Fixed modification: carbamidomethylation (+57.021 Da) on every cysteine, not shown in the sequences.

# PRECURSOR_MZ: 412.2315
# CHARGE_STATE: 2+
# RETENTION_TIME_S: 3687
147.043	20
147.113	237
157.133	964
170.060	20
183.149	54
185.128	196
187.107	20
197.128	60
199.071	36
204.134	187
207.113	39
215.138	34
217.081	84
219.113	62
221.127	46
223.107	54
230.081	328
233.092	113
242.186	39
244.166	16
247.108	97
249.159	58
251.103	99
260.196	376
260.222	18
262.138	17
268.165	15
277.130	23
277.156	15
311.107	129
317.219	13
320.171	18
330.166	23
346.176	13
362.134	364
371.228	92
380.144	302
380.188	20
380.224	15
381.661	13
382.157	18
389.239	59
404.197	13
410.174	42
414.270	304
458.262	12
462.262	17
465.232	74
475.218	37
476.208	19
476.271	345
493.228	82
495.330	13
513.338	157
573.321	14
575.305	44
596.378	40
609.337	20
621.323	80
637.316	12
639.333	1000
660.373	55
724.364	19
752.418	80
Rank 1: ALYSEIK, 99%
Modified residues: none
Chemical formula: C38H62N8O12
Theoretical neutral mass: 822.4487 Da
Precursor error: -0.3 ppm
Share of listed intensity explained: 69%
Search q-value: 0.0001
Protein match: Schlafen group 3-like DNA/RNA helicase domain-containing protein (Bd2676, Q6MJU2)
Residues: 475-481
Neutral mass: 822.448 Da
Matched peaks:
y_5	639.33
a_2	157.13
y_2	260.20
int. YSE-18	362.13
y_4	476.27
int. YSE	380.14
y_1	147.11
b_2	185.13
int. YS-18	233.09
int. YS	251.10
y_3-18	371.23
int. SE	217.08
int. LYSE	493.23
y_6	752.42
y_5-18	621.32
y_3	389.24
int. LY-28	249.16
int. YS-28	223.11
y_2-18	242.19
int. SE-18	199.07
int. SEI	330.17
y_5^2+	320.17
int. LY	277.16
y_4-18	458.26
Further peaks fit a co-eluting peptide: YM[Oxidation]VPIGK/2 at m/z 412.22, with y_2 204.13, b_2 311.11, y_3 317.22, b_3 410.17, y_4 414.27, y_5 513.34, y_6 660.37

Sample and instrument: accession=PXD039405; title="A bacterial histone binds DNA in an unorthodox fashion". Protease: trypsin. These are HCD spectra.